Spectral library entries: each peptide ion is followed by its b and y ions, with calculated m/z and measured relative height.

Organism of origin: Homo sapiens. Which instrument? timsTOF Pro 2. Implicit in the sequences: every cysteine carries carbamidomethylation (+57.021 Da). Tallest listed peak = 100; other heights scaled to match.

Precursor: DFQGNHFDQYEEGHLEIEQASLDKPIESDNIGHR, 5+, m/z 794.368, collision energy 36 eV
[369.199, 48] y3
[448.183, 45] b4
[482.283, 31] y4
[569.286, 28] y10++
[596.326, 28] y5
[626.755, 20] b10++
[633.333, 37] y11++
[690.847, 22] y12++
[699.284, 22] b6
[711.353, 11] y6
[790.905, 100] y14++
[798.385, 13] y7
[826.424, 25] y15++
[846.353, 18] b7
[852.837, 23] b14++
[890.453, 33] y16++
[909.379, 21] b15++
[927.428, 37] y8
[954.974, 27] y17++
[961.380, 29] b8
[973.901, 18] b16++
[1030.443, 13] b17++
[1040.512, 18] y9
[1089.438, 30] b9
[1094.964, 12] b18++
[1137.565, 15] y10
[1265.660, 17] y11

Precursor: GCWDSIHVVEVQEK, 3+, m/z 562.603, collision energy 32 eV
[218.059, 37] b2
[276.155, 16] y2
[404.139, 21] b3
[404.214, 23] y3
[484.264, 68] y8++
[503.282, 35] y4
[519.166, 22] b4
[540.806, 23] y9++
[584.322, 24] y10++
[606.198, 21] b5
[632.325, 50] y5
[641.836, 59] y11++
[719.282, 14] b6
[731.393, 100] y6
[734.875, 58] y12++
[830.462, 69] y7
[856.341, 10] b7
[967.521, 60] y8
[1054.477, 16] b9
[1080.605, 2] y9
[1167.637, 19] y10
[1183.520, 32] b10
[1282.664, 12] y11

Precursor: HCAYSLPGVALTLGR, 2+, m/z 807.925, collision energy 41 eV
[532.197, 67] b4
[619.229, 40] b5
[786.483, 54] y8
[883.536, 58] y9
[985.456, 46] b9
[996.620, 65] y10
[1056.493, 82] b10
[1083.652, 48] y11
[1246.715, 74] y12
[1270.625, 35] b12
[1317.753, 100] y13
[1477.783, 94] y14

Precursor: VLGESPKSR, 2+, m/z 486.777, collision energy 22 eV
[270.181, 12] b3
[390.246, 11] y3
[486.256, 11] b5
[487.299, 21] y4
[703.373, 15] y6
[711.404, 17] b7
[760.395, 100] y7
[873.479, 23] y8

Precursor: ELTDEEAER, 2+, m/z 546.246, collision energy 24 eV
[243.134, 28] b2
[304.162, 28] y2
[344.182, 33] b3
[375.199, 25] y3
[459.209, 30] b4
[504.241, 57] y4
[588.251, 20] b5
[633.284, 56] y5
[717.294, 25] b6
[748.311, 100] y6
[849.358, 76] y7
[917.373, 18] b8
[962.443, 23] y8

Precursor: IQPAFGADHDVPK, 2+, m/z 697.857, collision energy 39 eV
[242.150, 58] b2
[595.320, 61] y5
[710.347, 59] y6
[781.384, 16] y7
[838.405, 52] y8
[985.474, 36] y9
[1056.511, 100] y10
[1153.564, 49] y11

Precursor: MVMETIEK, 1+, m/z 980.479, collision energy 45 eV
[490.287, 62] y4
[491.199, 56] b4
[592.247, 67] b5
[705.331, 100] b6
[750.370, 48] y6

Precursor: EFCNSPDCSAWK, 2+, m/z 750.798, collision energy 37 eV
[333.192, 54] y2
[437.149, 100] b3
[491.261, 75] y4
[551.192, 67] b4
[638.224, 73] b5
[651.292, 44] y5
[766.319, 69] y6
[850.304, 56] b7
[863.372, 54] y7
[950.404, 57] y8
[1064.447, 49] y9
[1224.477, 39] y10

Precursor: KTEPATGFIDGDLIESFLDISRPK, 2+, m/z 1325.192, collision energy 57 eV
[600.383, 100] y5
[628.330, 78] b6
[945.504, 98] b9
[1060.531, 69] b10
[1117.552, 41] b11
[1191.637, 44] y10
[1458.747, 36] b14

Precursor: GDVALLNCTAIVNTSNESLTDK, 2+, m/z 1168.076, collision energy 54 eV
[272.124, 58] b3
[456.245, 84] b5
[563.304, 38] y5
[569.329, 33] b6
[806.389, 43] y7
[944.451, 51] b9
[994.469, 46] y9
[1015.488, 46] b10
[1108.512, 38] y10
[1128.572, 100] b11
[1207.580, 44] y11
[1391.701, 28] y13
[1492.749, 60] y14

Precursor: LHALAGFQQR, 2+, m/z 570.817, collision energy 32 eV
[251.150, 45] b2
[303.178, 72] y2
[322.187, 65] b3
[578.305, 46] y4
[635.326, 26] y5
[706.363, 41] y6
[819.447, 66] y7
[890.484, 100] y8

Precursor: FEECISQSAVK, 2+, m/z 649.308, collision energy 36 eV
[246.181, 88] y2
[277.118, 38] b2
[404.250, 56] y4
[532.309, 41] y5
[566.192, 86] b4
[619.341, 100] y6
[732.425, 53] y7
[892.456, 40] y8
[1021.498, 39] y9
[1150.541, 36] y10
[1151.504, 34] b10

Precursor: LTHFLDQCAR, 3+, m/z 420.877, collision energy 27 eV
[352.198, 43] b3
[406.187, 53] y3
[499.266, 38] b4
[523.745, 91] y8++
[534.245, 92] y4
[574.269, 100] y9++
[649.272, 40] y5
[762.356, 41] y6
[855.436, 73] b7
[909.425, 56] y7